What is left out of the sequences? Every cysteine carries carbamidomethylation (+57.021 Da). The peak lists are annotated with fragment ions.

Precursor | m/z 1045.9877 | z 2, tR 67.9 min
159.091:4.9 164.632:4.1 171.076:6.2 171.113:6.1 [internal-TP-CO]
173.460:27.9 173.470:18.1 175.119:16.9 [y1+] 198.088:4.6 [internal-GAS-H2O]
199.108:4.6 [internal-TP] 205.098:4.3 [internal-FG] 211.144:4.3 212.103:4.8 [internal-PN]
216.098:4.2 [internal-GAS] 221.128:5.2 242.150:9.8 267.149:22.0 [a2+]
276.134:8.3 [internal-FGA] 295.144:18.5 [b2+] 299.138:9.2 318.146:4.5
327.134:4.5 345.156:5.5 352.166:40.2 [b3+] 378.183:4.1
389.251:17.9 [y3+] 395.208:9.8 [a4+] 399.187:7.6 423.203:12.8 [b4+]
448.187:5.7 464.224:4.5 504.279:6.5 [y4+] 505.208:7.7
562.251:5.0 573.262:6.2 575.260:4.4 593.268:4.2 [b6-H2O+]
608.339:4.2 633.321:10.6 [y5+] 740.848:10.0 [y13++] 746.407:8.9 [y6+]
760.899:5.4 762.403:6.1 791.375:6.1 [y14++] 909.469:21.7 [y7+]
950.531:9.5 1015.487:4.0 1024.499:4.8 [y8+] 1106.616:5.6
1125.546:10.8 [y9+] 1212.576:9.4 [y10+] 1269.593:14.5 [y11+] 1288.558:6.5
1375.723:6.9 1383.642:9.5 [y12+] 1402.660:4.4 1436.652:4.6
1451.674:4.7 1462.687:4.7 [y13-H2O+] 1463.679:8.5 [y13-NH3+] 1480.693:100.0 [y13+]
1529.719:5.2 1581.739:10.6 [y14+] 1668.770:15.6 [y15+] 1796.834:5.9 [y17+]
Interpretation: FFGASTPNGSTDYIEDLTR
Estimated probability: 0.99
Elemental formula: C92H135N23O33; Calculated mass: 2089.9593 Da; Bond coverage: 16 of 18; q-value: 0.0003; Order taken from the database: L17-T18

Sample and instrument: Conditions of this sample: organism: mouse gut microbiome with Escherichia coli spike-in; material: feces peptides spiked with E. coli peptides; treatment: 13C-labeled E. coli peptide spike-in; dose: 2 atom% 13C. Enzyme used for proteolysis: trypsin. Mass spectrometer: Orbitrap Fusion. Fragmentation method: HCD.